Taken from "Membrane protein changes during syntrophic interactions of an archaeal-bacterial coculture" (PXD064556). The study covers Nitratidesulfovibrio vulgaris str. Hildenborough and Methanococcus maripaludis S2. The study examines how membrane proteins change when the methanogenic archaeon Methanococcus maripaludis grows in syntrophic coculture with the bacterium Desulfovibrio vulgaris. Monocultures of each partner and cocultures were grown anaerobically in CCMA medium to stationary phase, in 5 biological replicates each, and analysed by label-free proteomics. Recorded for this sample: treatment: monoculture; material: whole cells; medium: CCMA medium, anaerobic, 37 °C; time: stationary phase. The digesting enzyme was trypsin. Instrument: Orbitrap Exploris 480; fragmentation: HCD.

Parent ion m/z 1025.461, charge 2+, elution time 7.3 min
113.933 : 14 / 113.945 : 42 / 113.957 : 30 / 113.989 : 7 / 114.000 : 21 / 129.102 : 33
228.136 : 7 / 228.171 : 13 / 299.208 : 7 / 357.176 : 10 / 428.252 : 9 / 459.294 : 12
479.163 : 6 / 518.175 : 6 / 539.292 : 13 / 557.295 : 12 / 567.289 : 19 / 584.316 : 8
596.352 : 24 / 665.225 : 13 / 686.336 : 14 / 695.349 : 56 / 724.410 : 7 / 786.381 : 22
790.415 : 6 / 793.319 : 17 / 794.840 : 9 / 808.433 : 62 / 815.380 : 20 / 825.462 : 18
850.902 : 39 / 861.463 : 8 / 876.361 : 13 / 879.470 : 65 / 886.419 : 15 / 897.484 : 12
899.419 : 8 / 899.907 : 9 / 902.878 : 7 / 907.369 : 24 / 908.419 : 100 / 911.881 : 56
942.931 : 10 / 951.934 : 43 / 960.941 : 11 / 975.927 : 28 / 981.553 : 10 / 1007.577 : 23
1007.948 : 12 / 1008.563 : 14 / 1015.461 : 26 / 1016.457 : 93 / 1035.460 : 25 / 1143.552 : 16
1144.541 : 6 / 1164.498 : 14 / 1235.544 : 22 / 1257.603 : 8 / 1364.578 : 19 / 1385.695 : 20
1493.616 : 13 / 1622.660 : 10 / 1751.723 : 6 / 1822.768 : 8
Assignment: VKAEEEEAEKNKGEEDSE [0.99]
Elemental formula: C82H132N22O39 | Calculated monoisotopic mass: 2048.9022 Da | Matched intensity: 59% | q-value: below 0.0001 | Source protein: Proteasome subunit alpha (psmA, Q6M0L9) | Position in protein: 242-259 | Neutral mass: 2048.907 Da
Peak labels:
m/z 908.42: b16 2+
m/z 1016.46: p-H2O 2+
m/z 911.88: y16 2+
m/z 951.93: b17 2+
m/z 850.90: b15 2+
m/z 975.93: y17 2+
m/z 1015.46: b9
m/z 1035.46: y9
m/z 907.37: y8
m/z 786.38: b14 2+
m/z 1235.54: y11
m/z 815.38: b7
m/z 1385.70: b12
m/z 1364.58: y12
m/z 793.32: y7
m/z 1143.55: b10
m/z 886.42: b8
m/z 686.34: b6
m/z 1164.50: y10
m/z 228.17: b2
m/z 876.36: y15 2+
m/z 1493.62: y13
m/z 539.29: b5-H2O
m/z 665.23: y6
m/z 557.30: b5
m/z 942.93: b17-H2O 2+
m/z 1622.66: y14
m/z 899.91: b16-NH3 2+
m/z 428.25: b4
m/z 899.42: b16-H2O 2+
m/z 1257.60: b11
m/z 1822.77: y16
m/z 902.88: y16-H2O 2+
m/z 299.21: b3
m/z 479.16: y4
m/z 1751.72: y15